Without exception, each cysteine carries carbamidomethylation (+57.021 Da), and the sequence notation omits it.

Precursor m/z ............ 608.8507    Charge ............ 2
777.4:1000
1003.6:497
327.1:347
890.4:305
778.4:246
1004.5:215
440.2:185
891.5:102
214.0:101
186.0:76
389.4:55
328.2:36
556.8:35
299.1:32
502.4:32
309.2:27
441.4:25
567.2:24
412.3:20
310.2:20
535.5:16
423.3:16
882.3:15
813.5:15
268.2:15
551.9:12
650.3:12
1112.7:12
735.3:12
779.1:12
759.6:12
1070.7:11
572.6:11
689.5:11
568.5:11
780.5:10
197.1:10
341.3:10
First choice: NVLLPLYEQK
ID confidence: confident
Not ruled out: none close
Chemical formula: C57H93N13O16; Calculated mass: 1215.6863 Da; Error: +0.4 ppm; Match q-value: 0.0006; Source protein: AB hydrolase-1 domain-containing protein (mhp126, Q601S5); Residues: 201-210; Protein's organism: Mesomycoplasma hyopneumoniae
Explained peaks: 186.0: a2, 214.0: b2, 299.1: a3, 309.2: b3-18, 327.1: b3, 389.4: y6^2+, 412.3: a4, 440.2: b4, 441.4: b4 13C, 502.4: y8^2+, 567.2: y4, 650.3: b6, 777.4: y6, 778.4: y6 13C, 890.4: y7, 891.5: y7 13C, 1003.6: y8, 1004.5: y8 13C

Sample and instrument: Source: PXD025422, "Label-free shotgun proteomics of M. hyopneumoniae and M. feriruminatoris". The study's record names Mesomycoplasma hyopneumoniae 232 and Mycoplasma feriruminatoris. The protein sample was treated with trypsin for digestion. Spectra were recorded on LTQ Orbitrap Velos using CID fragmentation. Fragment tolerance: 0.5 m/z.